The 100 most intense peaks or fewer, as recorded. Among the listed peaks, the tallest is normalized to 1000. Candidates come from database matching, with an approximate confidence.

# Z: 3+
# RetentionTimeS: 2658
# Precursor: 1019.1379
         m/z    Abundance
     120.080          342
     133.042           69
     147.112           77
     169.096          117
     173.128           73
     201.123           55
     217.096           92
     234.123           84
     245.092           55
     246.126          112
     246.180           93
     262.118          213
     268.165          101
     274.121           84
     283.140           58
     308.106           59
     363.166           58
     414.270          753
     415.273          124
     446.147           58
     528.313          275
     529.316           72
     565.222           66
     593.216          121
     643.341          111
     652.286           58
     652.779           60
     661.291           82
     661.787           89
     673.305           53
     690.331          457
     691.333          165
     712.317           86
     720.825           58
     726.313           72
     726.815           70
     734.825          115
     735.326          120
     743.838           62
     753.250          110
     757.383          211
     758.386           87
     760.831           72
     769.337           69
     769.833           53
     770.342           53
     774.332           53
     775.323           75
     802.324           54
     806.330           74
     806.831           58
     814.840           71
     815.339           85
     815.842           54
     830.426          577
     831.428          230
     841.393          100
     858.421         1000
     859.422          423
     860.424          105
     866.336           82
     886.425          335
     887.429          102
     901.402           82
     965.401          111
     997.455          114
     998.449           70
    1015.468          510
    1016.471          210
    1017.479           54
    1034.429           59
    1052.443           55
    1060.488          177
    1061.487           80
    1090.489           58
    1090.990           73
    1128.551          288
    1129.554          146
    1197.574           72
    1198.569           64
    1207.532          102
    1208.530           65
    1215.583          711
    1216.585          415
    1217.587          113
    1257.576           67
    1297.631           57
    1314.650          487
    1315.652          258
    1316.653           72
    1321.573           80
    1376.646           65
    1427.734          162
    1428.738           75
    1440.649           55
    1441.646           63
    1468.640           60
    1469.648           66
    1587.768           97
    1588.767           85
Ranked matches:
* FNTNGRPAW(+15.99)M(+15.99)NFC(+57.02)IVSLEENDNPAVK (prob. 0.90)
Mods: oxidation on W9, oxidation on M10 and carbamidomethylation on C13; Molecular formula: C132H199N37O43S2; Precursor mass error: -1.5 ppm; Cleavages seen: 20 of 25
What each peak is: 147.11: y1 | 246.18: y2 | 414.27: y4 | 528.31: y5 | 643.34: y6 | 757.38: y7 | 886.43: y8 | 1015.47: y9 | 1128.55: y10 | 1215.58: y11 | 1314.65: y12 | 1427.73: y13 | 1587.77: y14 | 262.12: b2 | 363.17: b3 | 690.33: b6 | 858.42: b8 | 1060.49: b9 | 1207.53: b10 | 1321.57: b11 | 661.29: b11^2 | 1468.64: b12 | 734.83: b12^2 | 814.84: b13^2 | 997.46: y9-18 | 1197.57: y11-18 | 1297.63: y12-17 | 1090.49: y18-18^2 | 245.09: b2-17 | 673.31: b6-17 | 841.39: b8-17 | 1257.58: b11-64 | 652.29: b11-18^2 | 652.78: b11-17^2 | 726.31: b12-17^2 | 806.33: b13-17^2 | 234.12: a2 | 830.43: a8 | 1440.65: a12 | 169.10: internal-PA | 173.13: internal-SL-28 | 201.12: internal-SL | 246.13: internal-C(+57.02)I-28 | 268.17: internal-PAV | 274.12: internal-C(+57.02)I | 283.14: internal-NPA | 308.11: internal-FC(+57.02) | 120.08: imm. F | 133.04: imm. C(cam) | 415.27: y4 iso1 | 529.32: y5 iso1 | 661.79: b11^2 iso1 | 691.33: b6 iso1 | 726.82: b12-17^2 iso1 | 735.33: b12^2 iso1 | 758.39: y7 iso1 | 806.83: b13-17^2 iso1 | 815.34: b13^2 iso1 | 815.84: b13^2 iso2 | 831.43: a8 iso1 | 859.42: b8 iso1 | 860.42: b8 iso2 | 887.43: y8 iso1 | 1016.47: y9 iso1 | 1017.48: y9 iso2 | 1061.49: b9 iso1 | 1090.99: y18-18^2 iso1 | 1129.55: y10 iso1 | 1198.57: y11-18 iso1 | 1208.53: b10 iso1 | 1216.59: y11 iso1 | 1217.59: y11 iso2 | 1315.65: y12 iso1 | 1316.65: y12 iso2 | 1428.74: y13 iso1 | 1441.65: a12 iso1 | 1469.65: b12 iso1 | 1588.77: y14 iso1

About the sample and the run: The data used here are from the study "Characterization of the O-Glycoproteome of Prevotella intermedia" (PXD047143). Source species: Prevotella intermedia ATCC 25611 = DSM 20706. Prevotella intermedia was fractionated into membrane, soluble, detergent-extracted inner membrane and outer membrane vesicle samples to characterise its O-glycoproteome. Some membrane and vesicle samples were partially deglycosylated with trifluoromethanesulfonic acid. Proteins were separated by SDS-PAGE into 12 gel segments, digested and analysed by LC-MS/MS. Conditions of this sample: strain: ATCC 25611. Enzymatic digestion was performed using trypsin. Spectra were acquired on Orbitrap Fusion Lumos.